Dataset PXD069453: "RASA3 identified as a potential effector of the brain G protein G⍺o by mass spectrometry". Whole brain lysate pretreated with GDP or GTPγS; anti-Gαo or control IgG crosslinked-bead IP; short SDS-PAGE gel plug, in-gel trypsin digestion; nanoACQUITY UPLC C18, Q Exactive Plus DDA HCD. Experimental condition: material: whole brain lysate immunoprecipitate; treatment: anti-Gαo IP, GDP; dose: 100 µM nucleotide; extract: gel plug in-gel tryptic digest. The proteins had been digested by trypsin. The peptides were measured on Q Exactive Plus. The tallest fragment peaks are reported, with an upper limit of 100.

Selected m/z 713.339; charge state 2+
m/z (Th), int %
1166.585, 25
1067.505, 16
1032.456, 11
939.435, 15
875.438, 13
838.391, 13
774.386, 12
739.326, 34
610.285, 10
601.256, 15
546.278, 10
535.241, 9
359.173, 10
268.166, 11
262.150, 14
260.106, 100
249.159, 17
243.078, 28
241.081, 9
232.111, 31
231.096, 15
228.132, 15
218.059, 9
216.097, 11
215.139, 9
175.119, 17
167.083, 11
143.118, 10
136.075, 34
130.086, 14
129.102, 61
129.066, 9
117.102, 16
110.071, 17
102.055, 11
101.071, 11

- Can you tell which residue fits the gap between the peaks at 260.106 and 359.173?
  Observed 99.067, residue mass 99.068, matched to valine (V).

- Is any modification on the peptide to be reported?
  Yes, specifically carbamidomethylation on C2 and oxidation on M11.

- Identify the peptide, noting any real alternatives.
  {"VC[Carbamidomethyl]VQTVESGAM[Oxidation]TK": 0.99}

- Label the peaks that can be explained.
  Q immonium = 101.071 | E immonium = 102.055 | y1-H2O = 129.102 | y1-NH3 = 130.086 | int SGA = 216.097 | a2 = 232.111 | b2 = 260.106 | b3 = 359.173 | y6 = 610.285 | y7 = 739.326 | y8 = 838.391 | y9-CH4SO = 875.438 | y9 = 939.435 | y10 = 1067.505 | y11 = 1166.585

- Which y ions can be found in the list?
  y6, y7, y8, y9, y10 and y11.